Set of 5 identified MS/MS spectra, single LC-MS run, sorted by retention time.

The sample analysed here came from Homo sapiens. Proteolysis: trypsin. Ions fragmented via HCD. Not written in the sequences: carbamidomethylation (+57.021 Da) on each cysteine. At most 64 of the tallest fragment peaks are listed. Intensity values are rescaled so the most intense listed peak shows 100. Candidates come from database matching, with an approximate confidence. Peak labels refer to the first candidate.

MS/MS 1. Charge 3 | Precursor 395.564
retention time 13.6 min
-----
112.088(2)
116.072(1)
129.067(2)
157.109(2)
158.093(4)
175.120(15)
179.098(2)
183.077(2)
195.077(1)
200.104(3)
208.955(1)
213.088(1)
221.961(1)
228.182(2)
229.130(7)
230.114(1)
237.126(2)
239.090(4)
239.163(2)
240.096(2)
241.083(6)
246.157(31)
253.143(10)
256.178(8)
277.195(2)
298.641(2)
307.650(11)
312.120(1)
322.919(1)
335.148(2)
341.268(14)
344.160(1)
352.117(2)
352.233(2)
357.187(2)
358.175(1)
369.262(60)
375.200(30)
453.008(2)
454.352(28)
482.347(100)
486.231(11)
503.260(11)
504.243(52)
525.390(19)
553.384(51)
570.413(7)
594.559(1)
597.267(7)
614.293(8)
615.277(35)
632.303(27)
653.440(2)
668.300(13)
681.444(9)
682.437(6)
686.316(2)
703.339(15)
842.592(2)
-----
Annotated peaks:
- y1, 175.120
- y2, 246.157
- y3, 375.200
- y4, 504.243
- y5, 632.303
- y6, 703.339
- b2, 256.178
- b3, 369.262
- b4, 482.347
- b5, 553.384
- b5(2+), 277.195
- b6, 681.444
- y1-18, 157.109
- y1-17, 158.093
- y2-17, 229.130
- y3-18, 357.187
- y3-17, 358.175
- y3-18(2+), 179.098
- y4-18, 486.231
- y5-18, 614.293
- y5-17, 615.277
- y5-18(2+), 307.650
- y6-17, 686.316
- b3-17, 352.233
- a2, 228.182
- a3, 341.268
- a4, 454.352
- a5, 525.390
- int AQ, 200.104
- Imm-R-17, 112.088
Proposed sequence: RVLLAQQ(deam)EAR
Confidence: 98%
Theoretical neutral mass: 1183.6673 Da
Protein match: Leukocyte receptor cluster member 1 (LENG1, Q96BZ8)

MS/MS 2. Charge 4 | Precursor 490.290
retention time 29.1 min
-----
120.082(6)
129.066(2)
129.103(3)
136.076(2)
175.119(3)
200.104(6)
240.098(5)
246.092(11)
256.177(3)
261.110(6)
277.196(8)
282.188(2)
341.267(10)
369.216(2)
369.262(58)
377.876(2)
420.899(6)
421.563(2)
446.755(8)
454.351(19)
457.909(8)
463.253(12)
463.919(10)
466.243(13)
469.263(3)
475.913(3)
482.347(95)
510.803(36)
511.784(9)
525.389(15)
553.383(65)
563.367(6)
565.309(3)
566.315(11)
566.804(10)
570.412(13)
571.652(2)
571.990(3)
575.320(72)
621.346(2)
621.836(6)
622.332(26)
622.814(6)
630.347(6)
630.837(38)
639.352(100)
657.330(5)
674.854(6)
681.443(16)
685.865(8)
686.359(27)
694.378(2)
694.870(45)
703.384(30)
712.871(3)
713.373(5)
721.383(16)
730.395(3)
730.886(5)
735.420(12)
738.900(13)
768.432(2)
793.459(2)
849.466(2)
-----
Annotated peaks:
- y4, 563.367
- y4(2+), 282.188
- y6, 793.459
- y8(2+), 510.803
- y9(2+), 575.320
- y10(2+), 639.352
- y11(2+), 703.384
- y11(3+), 469.263
- y12(2+), 738.900
- b2, 256.177
- b3, 369.262
- b4, 482.347
- b5, 553.383
- b5(2+), 277.196
- b6, 681.443
- y1-18, 129.103
- y9-18(2+), 566.315
- y10-18(2+), 630.347
- y10-17(2+), 630.837
- y11-18(2+), 694.378
- y11-17(2+), 694.870
- y12-17(2+), 730.395
- a3, 341.267
- a4, 454.351
- a5, 525.389
- int AQ, 200.104
- Imm-F, 120.082
Proposed sequence: RVLLAQQEARTEFLRK
Confidence: 99%
Theoretical neutral mass: 1957.1221 Da
Protein match: Leukocyte receptor cluster member 1 (LENG1, Q96BZ8)

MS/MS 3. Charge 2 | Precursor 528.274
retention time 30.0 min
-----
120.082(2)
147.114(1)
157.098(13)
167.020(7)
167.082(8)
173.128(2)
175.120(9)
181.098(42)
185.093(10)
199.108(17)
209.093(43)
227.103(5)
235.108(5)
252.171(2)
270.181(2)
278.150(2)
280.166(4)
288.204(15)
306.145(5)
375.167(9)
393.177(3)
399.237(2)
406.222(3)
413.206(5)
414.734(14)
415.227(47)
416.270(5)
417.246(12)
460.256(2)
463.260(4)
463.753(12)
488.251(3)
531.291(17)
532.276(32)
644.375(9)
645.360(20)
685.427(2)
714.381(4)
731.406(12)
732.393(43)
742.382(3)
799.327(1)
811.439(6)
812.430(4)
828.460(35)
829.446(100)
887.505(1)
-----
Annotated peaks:
- y1, 175.120
- y2, 288.204
- y3, 417.246
- y4, 532.276
- y5, 645.360
- y6, 732.393
- y7, 829.446
- y7(2+), 415.227
- y8(2+), 463.753
- b2, 227.103
- y3-18, 399.237
- y6-18, 714.381
- y7-18, 811.439
- y7-18(2+), 406.222
- b2-18, 209.093
- b3-18, 306.145
- b4-18, 393.177
- a2, 199.108
- int PS-28, 157.098
- int PS-18, 167.082
- int PS, 185.093
- int PSLD, 413.206
Proposed sequence: EPPSLDQ(deam)LR
Confidence: 99%
Theoretical neutral mass: 1054.5295 Da
Protein match: Leukocyte receptor cluster member 1 (LENG1, Q96BZ8)

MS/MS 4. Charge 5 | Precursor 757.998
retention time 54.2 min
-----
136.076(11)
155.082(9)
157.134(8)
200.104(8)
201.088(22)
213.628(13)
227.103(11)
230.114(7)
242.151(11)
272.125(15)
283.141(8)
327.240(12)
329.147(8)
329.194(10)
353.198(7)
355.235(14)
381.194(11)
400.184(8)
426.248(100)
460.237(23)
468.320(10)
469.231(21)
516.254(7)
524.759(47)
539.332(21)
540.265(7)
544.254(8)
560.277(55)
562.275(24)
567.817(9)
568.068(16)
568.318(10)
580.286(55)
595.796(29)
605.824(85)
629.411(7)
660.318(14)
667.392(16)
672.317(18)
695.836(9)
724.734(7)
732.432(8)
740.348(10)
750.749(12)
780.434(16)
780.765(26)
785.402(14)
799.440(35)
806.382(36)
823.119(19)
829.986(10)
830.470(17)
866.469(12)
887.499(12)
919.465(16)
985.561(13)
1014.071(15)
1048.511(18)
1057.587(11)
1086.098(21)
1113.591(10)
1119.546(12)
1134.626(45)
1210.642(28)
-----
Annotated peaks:
- y6, 629.411
- y8, 887.499
- y14(2+), 829.986
- y17(2+), 985.561
- y18(2+), 1014.071
- y19(2+), 1057.587
- y20(2+), 1086.098
- y21(2+), 1134.626
- y22(3+), 780.434
- y23(3+), 799.440
- y24(3+), 823.119
- b5, 580.286
- b7, 806.382
- b8, 919.465
- b8(2+), 460.237
- b9, 1048.511
- b9(2+), 524.759
- b10, 1119.546
- b10(2+), 560.277
- b11(2+), 595.796
- b12(2+), 660.318
- b13(2+), 695.836
- b5-18, 562.275
- int PG, 155.082
- int AGA, 200.104
- int EA, 201.088
- int PE, 227.103
- int EAA, 272.125
- int GAPG, 283.141
- int AEAG, 329.147
- int PELE, 469.231
- int PELEA, 540.265
- y22(3+) iso1, 780.765
Proposed sequence: HQNSLPELEAAEAGAPGSGPVDLFRELLEEGKGVIR
Confidence: 90%
Theoretical neutral mass: 3784.9384 Da
Protein match: Leukocyte receptor cluster member 1 (LENG1, Q96BZ8)

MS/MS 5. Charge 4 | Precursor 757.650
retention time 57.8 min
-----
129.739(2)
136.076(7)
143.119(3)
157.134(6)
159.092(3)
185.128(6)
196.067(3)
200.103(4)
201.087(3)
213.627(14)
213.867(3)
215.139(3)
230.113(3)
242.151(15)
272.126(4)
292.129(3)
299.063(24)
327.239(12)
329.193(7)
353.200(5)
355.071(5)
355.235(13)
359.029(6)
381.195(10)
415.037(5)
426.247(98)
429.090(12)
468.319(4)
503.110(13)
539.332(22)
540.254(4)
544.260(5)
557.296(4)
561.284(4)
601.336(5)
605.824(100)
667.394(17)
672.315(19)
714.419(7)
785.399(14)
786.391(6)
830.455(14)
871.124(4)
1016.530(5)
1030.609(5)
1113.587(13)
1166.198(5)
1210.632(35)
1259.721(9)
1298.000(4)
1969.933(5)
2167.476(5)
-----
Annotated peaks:
- y3, 329.193
- y4, 426.247
- y4(2+), 213.627
- y5, 539.332
- y6, 667.394
- y7, 830.455
- y8, 1016.530
- y9, 1113.587
- y9(2+), 557.296
- y10, 1210.632
- y10(2+), 605.824
- b2, 185.128
- b3, 242.151
- b4, 355.235
- b5, 468.319
- b7-18, 714.419
- a2, 157.134
- a4, 327.239
- int AQ, 200.103
- int AE, 201.087
- int LT, 215.139
- int QT, 230.113
- int AAE, 272.126
- int YQ, 292.129
- int PPW, 381.195
- int PPWY, 544.260
- int PPWYQ, 672.315
- int PPWYQL, 785.399
- Imm-Y, 136.076
- Imm-W, 159.092
Proposed sequence: ALGILTYLGQSAAEAQTQPPWYQLPPGR picked at isotope +1
Confidence: 85%
Theoretical neutral mass: 3025.5662 Da
Protein match: Leukocyte receptor cluster member 1 (LENG1, Q96BZ8)